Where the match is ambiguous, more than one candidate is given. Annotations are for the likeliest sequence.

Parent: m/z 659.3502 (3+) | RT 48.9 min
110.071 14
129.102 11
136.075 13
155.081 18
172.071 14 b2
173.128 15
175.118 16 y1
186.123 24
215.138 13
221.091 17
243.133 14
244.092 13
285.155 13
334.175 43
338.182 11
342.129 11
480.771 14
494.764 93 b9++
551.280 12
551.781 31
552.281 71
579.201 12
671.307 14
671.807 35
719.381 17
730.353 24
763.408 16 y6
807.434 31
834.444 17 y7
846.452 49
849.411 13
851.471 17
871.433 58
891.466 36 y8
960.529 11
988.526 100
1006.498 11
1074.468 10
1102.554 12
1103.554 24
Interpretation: NGVSERPLLPGAAEQLFR with a sodium ion in place of a proton (+21.982 Da); the site is not settled
Conf.: weak, 40%

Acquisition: Sample conditions: organism: Aurantiochytrium limacinum; strain: ATCC MYA-1381. The digest was prepared with trypsin. Instrument = Orbitrap Fusion Lumos; fragmentation = HCD.